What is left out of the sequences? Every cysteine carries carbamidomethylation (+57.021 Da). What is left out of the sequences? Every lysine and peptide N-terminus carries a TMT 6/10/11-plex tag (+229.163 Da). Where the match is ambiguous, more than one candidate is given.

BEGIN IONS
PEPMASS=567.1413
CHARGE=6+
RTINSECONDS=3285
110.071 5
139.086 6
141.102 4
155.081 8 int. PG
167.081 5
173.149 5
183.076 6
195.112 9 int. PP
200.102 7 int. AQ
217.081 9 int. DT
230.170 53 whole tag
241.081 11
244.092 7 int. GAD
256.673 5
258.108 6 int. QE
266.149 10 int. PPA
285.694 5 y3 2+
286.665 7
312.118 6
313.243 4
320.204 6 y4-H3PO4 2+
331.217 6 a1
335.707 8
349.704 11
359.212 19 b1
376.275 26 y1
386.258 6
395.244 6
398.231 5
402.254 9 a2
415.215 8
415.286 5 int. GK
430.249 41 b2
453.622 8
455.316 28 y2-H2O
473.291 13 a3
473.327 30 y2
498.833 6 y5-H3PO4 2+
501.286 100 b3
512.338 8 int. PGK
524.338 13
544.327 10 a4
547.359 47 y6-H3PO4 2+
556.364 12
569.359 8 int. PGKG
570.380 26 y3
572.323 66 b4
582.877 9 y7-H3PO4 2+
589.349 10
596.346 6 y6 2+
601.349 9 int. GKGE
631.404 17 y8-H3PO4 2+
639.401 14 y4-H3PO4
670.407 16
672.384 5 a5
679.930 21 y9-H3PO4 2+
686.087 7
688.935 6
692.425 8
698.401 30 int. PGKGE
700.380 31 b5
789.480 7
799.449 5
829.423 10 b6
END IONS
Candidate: EAAAQEAGADTPGKGEPPAPKS(+79.97)PPK (secure)
Modifications: phosphorylation on S22
Formula: C135[13C]16H246N33[15N]4O48P
Monoisotopic mass: 3396.8102 Da
Error: -1.8 ppm
Bond coverage: 10 of 24
From protein: Formin-like protein 1 (FMNL1, O95466)
Observed mass: 3396.804 Da

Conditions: Taxon: Homo sapiens. Experimental condition: strain: HuCCT1; material: biliary tract cancer cells; extract: IMAC phosphopeptide enrichment. Protease used: trypsin. Mass spectrometer used: Q Exactive.